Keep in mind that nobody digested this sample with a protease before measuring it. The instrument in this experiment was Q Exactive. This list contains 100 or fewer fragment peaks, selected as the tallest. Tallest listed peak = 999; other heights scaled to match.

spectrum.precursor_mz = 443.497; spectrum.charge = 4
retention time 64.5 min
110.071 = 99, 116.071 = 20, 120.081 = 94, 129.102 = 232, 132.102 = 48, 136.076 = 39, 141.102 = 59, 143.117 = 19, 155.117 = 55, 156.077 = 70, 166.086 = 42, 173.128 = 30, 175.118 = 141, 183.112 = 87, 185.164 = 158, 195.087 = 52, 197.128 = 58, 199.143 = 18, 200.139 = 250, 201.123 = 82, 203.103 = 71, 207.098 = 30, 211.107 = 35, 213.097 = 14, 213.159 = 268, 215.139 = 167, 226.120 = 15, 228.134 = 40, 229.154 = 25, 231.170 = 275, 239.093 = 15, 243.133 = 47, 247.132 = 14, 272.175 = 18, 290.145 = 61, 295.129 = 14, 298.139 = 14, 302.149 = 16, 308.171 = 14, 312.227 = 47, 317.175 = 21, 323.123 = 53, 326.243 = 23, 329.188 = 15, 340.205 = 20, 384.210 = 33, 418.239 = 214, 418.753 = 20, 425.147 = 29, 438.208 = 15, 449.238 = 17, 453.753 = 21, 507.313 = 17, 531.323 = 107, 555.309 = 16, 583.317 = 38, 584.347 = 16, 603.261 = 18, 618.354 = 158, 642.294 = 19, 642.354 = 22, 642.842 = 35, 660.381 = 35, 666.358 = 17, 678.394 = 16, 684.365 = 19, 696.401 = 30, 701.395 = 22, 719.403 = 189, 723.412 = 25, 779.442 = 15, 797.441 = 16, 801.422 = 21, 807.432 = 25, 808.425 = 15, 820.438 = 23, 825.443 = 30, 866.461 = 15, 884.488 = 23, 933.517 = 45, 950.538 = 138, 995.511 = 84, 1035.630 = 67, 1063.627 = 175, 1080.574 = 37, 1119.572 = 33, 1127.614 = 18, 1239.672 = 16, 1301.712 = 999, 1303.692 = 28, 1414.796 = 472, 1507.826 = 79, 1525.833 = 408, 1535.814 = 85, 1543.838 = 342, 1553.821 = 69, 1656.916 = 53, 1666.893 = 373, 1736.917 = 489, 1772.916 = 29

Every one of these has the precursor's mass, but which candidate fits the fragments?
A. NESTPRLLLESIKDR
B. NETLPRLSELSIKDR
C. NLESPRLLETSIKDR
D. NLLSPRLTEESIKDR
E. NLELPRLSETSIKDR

Choice E, NLELPRLSETSIKDR. Matched b and y ions stand at 6 for A, 6 for B, 10 for C, 8 for D and 13 for E.

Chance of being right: 99%
Peaks accounted for: internal-LS-CO at 173.128 | y1 at 175.118 | internal-LS-H2O at 183.112 | a2 at 200.139 | internal-LS at 201.123 | b2-NH3 at 211.107 | internal-LE-CO at 215.139 | b2 at 228.134 | internal-LE at 243.133 | y2 at 290.145 | y3 at 418.239 | b7^2+ at 418.753 | b8-NH3^2+ at 453.753 | y4 at 531.323 | internal-PRLSE at 583.317 | y5 at 618.354 | y11-H2O^2+ at 642.354 | y11-NH3^2+ at 642.842 | internal-PRLSET at 684.365 | y6-H2O at 701.395 | y6 at 719.403 | b6 at 723.412 | y11 at 1301.712 | y12 at 1414.796 | y13-H2O at 1525.833 | y13 at 1543.838 | y14 at 1656.916